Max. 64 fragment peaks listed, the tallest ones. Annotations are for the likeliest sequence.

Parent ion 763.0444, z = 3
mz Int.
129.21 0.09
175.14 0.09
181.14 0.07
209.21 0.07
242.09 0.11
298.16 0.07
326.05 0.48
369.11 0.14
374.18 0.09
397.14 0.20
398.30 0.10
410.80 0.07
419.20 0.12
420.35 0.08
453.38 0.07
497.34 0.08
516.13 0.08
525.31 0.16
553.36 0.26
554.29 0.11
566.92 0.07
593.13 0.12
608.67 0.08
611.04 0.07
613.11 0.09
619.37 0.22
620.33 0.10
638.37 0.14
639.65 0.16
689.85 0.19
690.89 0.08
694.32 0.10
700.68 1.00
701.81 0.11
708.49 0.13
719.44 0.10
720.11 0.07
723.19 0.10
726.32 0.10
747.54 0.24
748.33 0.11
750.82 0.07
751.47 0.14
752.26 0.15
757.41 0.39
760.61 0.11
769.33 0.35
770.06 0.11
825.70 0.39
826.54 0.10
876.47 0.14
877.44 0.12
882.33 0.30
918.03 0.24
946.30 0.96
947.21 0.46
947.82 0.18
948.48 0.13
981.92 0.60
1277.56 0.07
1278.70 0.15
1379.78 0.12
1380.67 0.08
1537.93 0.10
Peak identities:
175.14 y1
298.16 a3
326.05 b3
374.18 y6^2+
397.14 b4
410.80 b9-18^2+
419.20 y3
525.31 b6
553.36 y10^2+
611.04 y11^2+
619.37 y5
638.37 b7
639.65 y12^2+
689.85 y13^2+
700.68 y21^3+
719.44 y22^3+
747.54 y6
751.47 b8
757.41 precursor-18^3+
769.33 y15^2+
825.70 y16^2+
876.47 y7
882.33 y17^2+
946.30 y19^2+
981.92 y20^2+
1277.56 y12
Best candidate: MGHAGAIISATGDSAAEKAEIMR
How sure: 0.99
Mods: none | Error: +0.8 ppm | Intensity explained: 61% | Protein match: Succinate--CoA ligase [ADP-forming] subunit alpha (mtkB, A0A1S1P988) | Taxon: Methylorubrum extorquens | Order not fixed by the main ion series: G5-A6, S9-A10, S14-A16, A19-E20, I21-M22

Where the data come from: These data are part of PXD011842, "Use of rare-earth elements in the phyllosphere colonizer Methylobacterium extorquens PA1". The analysed material came from Methylorubrum extorquens PA1. The protease used was trypsin. Spectra were acquired by HCD fragmentation; the instrument was Orbitrap Fusion. Low-resolution MS/MS; allow 0.5 m/z on fragment masses.